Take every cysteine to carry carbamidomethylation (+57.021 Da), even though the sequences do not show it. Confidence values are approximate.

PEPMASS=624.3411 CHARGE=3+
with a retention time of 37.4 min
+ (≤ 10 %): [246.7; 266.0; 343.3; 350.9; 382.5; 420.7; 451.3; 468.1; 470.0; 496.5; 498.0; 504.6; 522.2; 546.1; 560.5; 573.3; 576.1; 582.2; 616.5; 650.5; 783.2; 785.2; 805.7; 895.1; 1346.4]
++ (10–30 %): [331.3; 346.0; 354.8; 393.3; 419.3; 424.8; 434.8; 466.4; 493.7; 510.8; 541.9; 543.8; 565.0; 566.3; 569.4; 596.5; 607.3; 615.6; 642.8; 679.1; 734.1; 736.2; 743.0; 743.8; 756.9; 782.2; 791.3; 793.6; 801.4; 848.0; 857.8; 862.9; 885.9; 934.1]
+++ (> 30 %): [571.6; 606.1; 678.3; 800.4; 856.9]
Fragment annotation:
ion	m/z
y9++	493.7
y12++ +VVT	642.8
y13++ +A	678.3
y14++ +E	743.0
y15++ +D	800.4
y16++ +L	856.9
y16+++	571.6
y17++ +G	885.9
b17++	862.9
y14-H2O++	734.1
b9-H2O++	434.8
Match: TGLDEAVVTGAAFINKHK, probability 0.99
Formula: C83H135N23O26
Calculated monoisotopic mass: 1869.9949 Da
Precursor mass error: +3.5 ppm
Cleavages seen: 8 of 17
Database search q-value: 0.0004
Source protein: Acetyl-coenzyme A carboxylase carboxyl transferase subunit beta (accD, A0A2T5IKG7)
Residues whose order the peaks leave open: V7-T9, G10-H17

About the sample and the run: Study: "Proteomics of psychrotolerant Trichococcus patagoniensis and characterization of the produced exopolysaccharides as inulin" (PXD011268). The specimen is from Trichococcus patagoniensis. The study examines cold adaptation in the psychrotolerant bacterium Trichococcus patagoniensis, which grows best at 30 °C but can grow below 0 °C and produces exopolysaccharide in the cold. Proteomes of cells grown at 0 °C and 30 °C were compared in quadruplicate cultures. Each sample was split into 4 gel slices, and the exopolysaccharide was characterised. Sample details: strain: DSM 18806T; material: cells; treatment: growth at 30 °C; extract: French press lysate, in-gel tryptic digest; fraction: gel slice c. Enzyme: trypsin. MS instrument: LTQ Orbitrap | fragmentation: CID. The fragment scans are low resolution (about ±0.5 m/z).